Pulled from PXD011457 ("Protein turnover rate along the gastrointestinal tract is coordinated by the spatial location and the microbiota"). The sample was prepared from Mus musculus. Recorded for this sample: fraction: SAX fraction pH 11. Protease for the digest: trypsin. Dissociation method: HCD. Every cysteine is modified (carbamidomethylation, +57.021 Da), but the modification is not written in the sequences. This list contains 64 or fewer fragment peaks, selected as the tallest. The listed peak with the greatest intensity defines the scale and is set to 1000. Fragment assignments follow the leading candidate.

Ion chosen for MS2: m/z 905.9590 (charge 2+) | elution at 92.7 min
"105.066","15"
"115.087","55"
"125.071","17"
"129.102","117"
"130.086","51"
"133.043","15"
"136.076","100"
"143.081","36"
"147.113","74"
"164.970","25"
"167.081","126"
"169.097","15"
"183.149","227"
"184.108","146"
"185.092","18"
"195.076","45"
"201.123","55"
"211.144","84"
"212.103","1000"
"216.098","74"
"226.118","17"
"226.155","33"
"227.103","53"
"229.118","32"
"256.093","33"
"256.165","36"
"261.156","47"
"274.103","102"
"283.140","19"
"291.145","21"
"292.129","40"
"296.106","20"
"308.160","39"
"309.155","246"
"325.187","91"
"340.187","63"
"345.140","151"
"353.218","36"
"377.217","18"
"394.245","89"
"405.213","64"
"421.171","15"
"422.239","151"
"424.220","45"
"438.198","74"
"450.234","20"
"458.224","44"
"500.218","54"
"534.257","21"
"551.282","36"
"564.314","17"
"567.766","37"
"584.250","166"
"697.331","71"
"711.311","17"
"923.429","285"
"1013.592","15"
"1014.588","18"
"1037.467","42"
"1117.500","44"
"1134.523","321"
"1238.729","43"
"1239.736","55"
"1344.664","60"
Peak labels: 147.11 is y(1) +K, 261.16 is y(2) +N, 424.22 is y(3) +Y, 584.25 is y(4) +C, 697.33 is y(5) +I, 923.43 is y(7) +PE, 1037.47 is y(8) +N, 1134.52 is y(9) +P, 567.77 is y(9)++, 1344.66 is y(11) +PI, 143.08 is b(2) +AA, 256.17 is b(3) +L, 353.22 is b(4) +P, 564.31 is b(6) +NP, 129.10 is y(1)-H2O, 130.09 is y(1)-NH3, 1117.50 is y(9)-NH3, 125.07 is b(2)-H2O, 450.23 is b(5)-NH3, 115.09 is a(2), 309.16 is int(PNP), 325.19 is int(LPN), 340.19 is int(PEI), 422.24 is int(LPNP), 438.20 is int(PNPE), 500.22 is int(PEIC), 551.28 is int(PNPEI), 711.31 is int(PNPEIC), 133.04 is imm. C(cam), 136.08 is imm. Y
Suggested sequence: AALPNPIPNPEICYNK
ID confidence: firm, 99%
Mods: only the fixed ones
Precursor mass error: -2.7 ppm
Intensity explained: 47%
Cleavages seen: 13 of 15
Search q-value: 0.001
Protein match: Aldehyde dehydrogenase X, mitochondrial (Aldh1b1, Q9CZS1)
Protein's organism: Mus musculus
Cleavage: one end was not made by the enzyme
Order taken from the database: P10-E11